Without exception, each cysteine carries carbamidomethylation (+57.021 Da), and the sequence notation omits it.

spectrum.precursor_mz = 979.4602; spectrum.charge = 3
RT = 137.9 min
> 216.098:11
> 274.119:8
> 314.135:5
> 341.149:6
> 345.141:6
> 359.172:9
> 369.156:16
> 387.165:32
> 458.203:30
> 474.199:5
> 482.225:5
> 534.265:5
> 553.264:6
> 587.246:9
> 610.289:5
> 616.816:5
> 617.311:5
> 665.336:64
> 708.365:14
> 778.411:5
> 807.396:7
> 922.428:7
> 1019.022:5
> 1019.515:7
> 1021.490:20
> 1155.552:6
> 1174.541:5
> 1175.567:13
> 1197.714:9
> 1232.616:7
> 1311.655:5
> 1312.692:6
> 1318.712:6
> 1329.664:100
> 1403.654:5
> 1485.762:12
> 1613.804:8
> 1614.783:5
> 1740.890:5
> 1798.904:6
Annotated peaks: y6 (778.411) | y10 (1232.616) | y10++ (616.816) | y11 (1329.664) | y11++ (665.336) | y13 (1485.762) | y16 (1740.890) | y20++ (1019.022) | y23++ (1175.567) | b3 (387.165) | b4 (458.203) | b5 (587.246) | y11-H2O (1311.655) | y27-NH3++ (1403.654) | b3-H2O (369.156) | a3 (359.172) | SAG internal (216.098) | SW internal (274.119) | EPS internal (314.135) | SWAE internal (474.199) | PSEPA internal (482.225) | PSEPAA internal (553.264) | y20++ isotope (1019.515)
Top hit: (+42.01)-ASWAEPSEPAAGPSAGVPPLEDFEVLDR
Assignment confidence: probable, 90%
Mods: acetylation on the N-terminus
Elemental formula: C131H194N32O45
Monoisotopic mass: 2935.3876 Da
Bond coverage: 9 of 27
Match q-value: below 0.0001
Protein: peptidylprolyl isomerase (Fkbp8, G3H495)
Organism: Cricetulus griseus
Measured neutral mass: 2935.359 Da

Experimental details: The sample was sourced from Cricetulus griseus. The sample: strain: CHO-K1 (monoclonal antibody producing); material: cells; medium: SFM-II; treatment: temperature shift to 31 °C. Proteins were proteolysed with trypsin. Fragmentation: HCD; instrument: Orbitrap Eclipse.